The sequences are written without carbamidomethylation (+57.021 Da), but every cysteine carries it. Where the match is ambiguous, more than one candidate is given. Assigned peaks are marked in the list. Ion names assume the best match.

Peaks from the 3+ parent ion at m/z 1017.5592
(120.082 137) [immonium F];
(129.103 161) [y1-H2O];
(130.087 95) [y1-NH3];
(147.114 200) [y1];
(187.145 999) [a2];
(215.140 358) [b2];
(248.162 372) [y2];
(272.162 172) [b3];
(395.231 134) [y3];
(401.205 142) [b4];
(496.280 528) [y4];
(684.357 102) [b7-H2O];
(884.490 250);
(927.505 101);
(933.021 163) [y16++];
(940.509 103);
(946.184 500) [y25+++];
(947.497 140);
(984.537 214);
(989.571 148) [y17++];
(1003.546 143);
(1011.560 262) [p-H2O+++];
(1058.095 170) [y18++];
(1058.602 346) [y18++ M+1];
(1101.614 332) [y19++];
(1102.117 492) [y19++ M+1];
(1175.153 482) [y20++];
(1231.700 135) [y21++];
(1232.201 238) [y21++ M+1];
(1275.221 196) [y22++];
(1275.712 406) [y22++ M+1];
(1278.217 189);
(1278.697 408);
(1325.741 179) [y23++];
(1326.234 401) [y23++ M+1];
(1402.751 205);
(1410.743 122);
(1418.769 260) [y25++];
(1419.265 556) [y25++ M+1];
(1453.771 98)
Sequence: TLGETSLFSHLTKLQILRVGNMDTFTK
Chance of being right: 0.99
Other possibilities: nothing close
Formula: C136H224N36O41S
Theoretical neutral mass: 3049.6270 Da
Share of listed intensity explained: 81%
Backbone bonds with an ion: 14 of 26
Precursor neutral mass: 3049.656 Da
Stretches of unproven order: T1-L2, T12-D23

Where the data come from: Sample species: Homo sapiens. Proteins were cut into peptides with trypsin. The data were collected using HCD fragmentation.